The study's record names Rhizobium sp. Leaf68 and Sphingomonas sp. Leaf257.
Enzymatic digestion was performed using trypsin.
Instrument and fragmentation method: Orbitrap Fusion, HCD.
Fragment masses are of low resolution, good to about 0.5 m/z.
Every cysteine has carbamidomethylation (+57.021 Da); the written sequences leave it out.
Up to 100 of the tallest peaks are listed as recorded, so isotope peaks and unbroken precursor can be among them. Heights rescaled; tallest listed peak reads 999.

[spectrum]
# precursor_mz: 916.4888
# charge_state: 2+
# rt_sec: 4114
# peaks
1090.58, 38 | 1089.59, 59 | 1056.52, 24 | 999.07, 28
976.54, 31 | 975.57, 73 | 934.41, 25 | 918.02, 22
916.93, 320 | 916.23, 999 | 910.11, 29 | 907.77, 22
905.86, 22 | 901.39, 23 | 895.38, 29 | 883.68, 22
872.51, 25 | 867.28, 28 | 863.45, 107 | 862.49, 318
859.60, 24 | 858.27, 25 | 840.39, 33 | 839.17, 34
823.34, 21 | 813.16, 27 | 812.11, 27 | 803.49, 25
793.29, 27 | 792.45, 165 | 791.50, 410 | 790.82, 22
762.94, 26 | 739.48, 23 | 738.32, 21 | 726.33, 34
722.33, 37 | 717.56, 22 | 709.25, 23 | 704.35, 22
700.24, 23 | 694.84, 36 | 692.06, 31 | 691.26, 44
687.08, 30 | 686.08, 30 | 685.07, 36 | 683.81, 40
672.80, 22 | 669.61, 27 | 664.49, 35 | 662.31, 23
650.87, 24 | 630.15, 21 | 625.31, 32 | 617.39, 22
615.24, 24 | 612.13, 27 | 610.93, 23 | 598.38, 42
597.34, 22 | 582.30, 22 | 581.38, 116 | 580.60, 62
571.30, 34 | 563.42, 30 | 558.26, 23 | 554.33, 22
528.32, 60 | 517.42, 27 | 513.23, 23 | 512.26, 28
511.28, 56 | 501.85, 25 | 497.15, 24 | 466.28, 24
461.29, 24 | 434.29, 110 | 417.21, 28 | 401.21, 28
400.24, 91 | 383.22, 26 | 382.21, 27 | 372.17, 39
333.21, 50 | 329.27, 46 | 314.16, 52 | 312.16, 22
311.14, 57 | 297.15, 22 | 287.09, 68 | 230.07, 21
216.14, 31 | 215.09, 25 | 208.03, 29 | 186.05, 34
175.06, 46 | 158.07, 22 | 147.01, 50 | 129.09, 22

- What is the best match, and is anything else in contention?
  LTNAQSQNIAPLFTSAR, 99%

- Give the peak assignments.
  175.06 y1, 333.21 y3, 434.29 y4, 581.38 y5, 791.50 y7, 862.49 y8, 975.57 y9, 1089.59 y10, 215.09 b2, 329.27 b3, 400.24 b4, 528.32 b5, 615.24 b6, 158.07 y1-NH3, 417.21 y4-NH3, 311.14 b3-H2O, 382.21 b4-H2O, 511.28 b5-NH3, 597.34 b6-H2O, 598.38 b6-NH3, 726.33 b7-NH3, 372.17 a4, 401.21 b4 iso1, 582.30 y5 iso1, 792.45 y7 iso1, 863.45 y8 iso1, 976.54 y9 iso1, 1090.58 y10 iso1

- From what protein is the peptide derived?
  Threonine synthase (thrC, A0ABU5LV21, Sphingomonas sanguinis), residues 346 to 362.